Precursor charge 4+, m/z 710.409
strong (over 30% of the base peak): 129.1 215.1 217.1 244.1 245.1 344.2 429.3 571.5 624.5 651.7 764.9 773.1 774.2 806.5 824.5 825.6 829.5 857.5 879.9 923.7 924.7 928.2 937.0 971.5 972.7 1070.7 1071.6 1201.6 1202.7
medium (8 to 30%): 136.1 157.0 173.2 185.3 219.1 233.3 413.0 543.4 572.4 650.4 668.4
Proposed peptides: {"GVVLRVVTVLEEPFVMVSENVLGKPK": "90%"}
PTMs: none
Chemical formula: C130H220N32O36S
Monoisotopic mass: 2837.6089 Da
Intensity explained: 50%
Backbone bonds with an ion: 12 of 25
Protein: Glutamate receptor ionotropic, delta-2 (Grid2, Q61625)
Precursor neutral mass: 2837.607 Da
Peaks accounted for:
a2 or y1-H2O	129.1
b2	157.0
b4^2+	185.3
y4^2+	215.1
y2	244.1
b8^2+	413.0
y4	429.3
b6	624.5
y14^2+	773.1
b8-H2O	806.5
b8	824.5
b9	923.7
b9 isotope	924.7
y25^3+	928.2
y9	971.5
y10	1070.7
y11	1201.6
y11 isotope	1202.7

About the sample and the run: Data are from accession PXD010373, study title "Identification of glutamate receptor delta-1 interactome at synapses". Organism(s): Mus musculus. Recorded for this sample: strain: Swiss; material: brain synaptic membrane fraction; time: postnatal day 15; extract: immunoprecipitation, on-bead tryptic digest. Digested with trypsin. Spectra from Orbitrap Fusion Lumos, fragmentation method HCD. MS2 resolution: low (0.5 m/z tolerance).